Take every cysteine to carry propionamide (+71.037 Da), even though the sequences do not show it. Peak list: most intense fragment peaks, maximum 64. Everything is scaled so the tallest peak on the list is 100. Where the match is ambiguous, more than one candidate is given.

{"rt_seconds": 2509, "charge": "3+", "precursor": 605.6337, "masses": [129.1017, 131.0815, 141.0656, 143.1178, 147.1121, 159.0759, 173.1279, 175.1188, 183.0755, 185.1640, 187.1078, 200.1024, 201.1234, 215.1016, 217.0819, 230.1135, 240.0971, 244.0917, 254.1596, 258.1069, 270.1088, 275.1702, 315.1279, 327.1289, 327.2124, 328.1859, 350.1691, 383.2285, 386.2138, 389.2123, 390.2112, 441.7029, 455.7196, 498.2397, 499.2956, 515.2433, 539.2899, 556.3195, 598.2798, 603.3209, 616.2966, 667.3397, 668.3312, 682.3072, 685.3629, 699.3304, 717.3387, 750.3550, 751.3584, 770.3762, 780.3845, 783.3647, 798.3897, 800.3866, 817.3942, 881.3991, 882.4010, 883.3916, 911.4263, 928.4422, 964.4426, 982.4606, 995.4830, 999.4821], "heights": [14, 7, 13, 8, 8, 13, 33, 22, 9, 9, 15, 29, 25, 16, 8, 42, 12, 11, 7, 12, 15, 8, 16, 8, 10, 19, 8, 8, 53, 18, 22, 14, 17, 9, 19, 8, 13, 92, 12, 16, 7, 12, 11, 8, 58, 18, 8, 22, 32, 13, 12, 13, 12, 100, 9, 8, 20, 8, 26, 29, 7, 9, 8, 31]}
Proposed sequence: GTEQSITVAQDEGIRPN, probability 0.99
Elemental formula: C74H123N23O30 | Theoretical neutral mass: 1813.8806 Da | Matched intensity: 66% | Cleavages seen: 11 of 16 | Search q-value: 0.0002 | Protein match: Acetyl-CoA acyltransferase 1 (ACAA1, Q3ZC41) | Location: 235-251 | Organism: Bos taurus | Stretches of unproven order: G1-T2, E3-I6, P16-N17
Peak assignments: a2 at 131.0815, b2-H2O at 141.0656, b2 at 159.0759, int SI-CO at 173.1279, int AQ at 200.1024, int SI at 201.1234, y2 at 230.1135, int EQ-H2O at 240.0971, int QD at 244.0917, int RP at 254.1596, int EQ at 258.1069, b3-H2O at 270.1088, int AQD at 315.1279, int GIR at 327.2124, y3 at 386.2138, y8-H2O^2 at 455.7196, y4 at 499.2956, y5-NH3 at 539.2899, y5 at 556.3195, b6-H2O at 598.2798, b6 at 616.2966, y6-NH3 at 668.3312, y6 at 685.3629, b7-H2O at 699.3304, b7 at 717.3387, y7-NH3 at 783.3647, b8-H2O at 798.3897, y7 at 800.3866, y8-NH3 at 911.4263, y8 at 928.4422, y9-NH3 at 982.4606, y9 at 999.4821

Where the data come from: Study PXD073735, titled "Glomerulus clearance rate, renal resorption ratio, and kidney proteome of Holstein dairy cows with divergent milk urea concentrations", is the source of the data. Species of origin: Bos taurus. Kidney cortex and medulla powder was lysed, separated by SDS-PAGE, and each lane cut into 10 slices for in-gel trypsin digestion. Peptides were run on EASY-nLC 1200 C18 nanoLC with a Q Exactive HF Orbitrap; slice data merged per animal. Recorded for this sample: strain: German Holstein; material: kidney cortex and medulla; medium: total mixed ration, 15% crude protein. Peptides were generated by digestion with trypsin. Instrument | Q Exactive HF.